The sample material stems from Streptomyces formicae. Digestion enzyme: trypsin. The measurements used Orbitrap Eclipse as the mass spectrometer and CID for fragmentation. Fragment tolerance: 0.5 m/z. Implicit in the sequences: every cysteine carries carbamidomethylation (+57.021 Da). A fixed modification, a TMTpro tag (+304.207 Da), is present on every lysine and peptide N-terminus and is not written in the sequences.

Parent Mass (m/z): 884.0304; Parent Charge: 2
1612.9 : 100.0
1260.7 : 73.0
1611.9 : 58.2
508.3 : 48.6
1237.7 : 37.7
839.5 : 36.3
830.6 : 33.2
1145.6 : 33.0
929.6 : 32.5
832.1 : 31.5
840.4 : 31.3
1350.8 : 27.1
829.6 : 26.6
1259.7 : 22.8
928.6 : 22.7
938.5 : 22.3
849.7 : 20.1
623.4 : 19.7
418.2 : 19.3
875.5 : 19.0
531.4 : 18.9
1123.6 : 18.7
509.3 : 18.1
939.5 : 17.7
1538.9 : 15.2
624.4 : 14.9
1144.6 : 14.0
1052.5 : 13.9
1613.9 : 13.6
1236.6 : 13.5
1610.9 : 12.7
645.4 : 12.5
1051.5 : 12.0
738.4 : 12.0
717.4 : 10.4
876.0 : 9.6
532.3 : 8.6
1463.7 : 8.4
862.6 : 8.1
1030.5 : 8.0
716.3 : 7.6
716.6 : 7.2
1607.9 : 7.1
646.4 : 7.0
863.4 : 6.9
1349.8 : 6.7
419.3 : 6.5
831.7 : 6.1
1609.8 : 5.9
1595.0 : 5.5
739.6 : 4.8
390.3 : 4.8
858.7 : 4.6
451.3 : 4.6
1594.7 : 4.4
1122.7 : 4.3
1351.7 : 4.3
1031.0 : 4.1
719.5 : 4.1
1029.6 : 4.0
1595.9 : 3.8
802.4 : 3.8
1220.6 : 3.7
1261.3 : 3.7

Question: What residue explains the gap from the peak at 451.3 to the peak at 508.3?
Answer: Subtraction gives 57.0, which matches the residue mass of glycine (G) (57.0).

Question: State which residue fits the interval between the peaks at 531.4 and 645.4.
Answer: The two peaks differ by 114.0; this matches asparagine (N), residue mass 114.0.

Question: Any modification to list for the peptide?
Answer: No modification to report.

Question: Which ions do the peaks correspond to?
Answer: 508.3 (y2) | 839.5 (y5) | 829.6 (b5) | 1259.7 (b9) | 928.6 (b6) | 938.5 (y6) | 623.4 (y3) | 418.2 (b1) | 531.4 (b2) | 509.3 (y2 iso1) | 1144.6 (b8) | 1236.6 (y9) | 645.4 (b3) | 1051.5 (y7) | 738.4 (y4) | 876.0 (parent-NH3²⁺) | 532.3 (b2 iso1) | 716.6 (b4) | 646.4 (b3 iso1) | 1349.8 (y10) | 419.3 (b1 iso1) | 390.3 (a1) | 451.3 (y1) | 1122.7 (y8) | 1029.6 (b7)

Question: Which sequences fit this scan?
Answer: LINALVTDDGK
Confidence: 99%

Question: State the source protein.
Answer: MucB/RseB N-terminal domain-containing protein (KY5_4729, A0A291QE18), residues 391 to 401.

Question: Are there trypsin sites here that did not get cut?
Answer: No, none.

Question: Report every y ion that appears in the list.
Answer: y1, y2, y3, y4, y5, y6, y7, y8, y9 and y10.

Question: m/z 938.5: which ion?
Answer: That's y6 at m/z 938.5, in other words the last 6 residues (VTDDGK), charge 1+.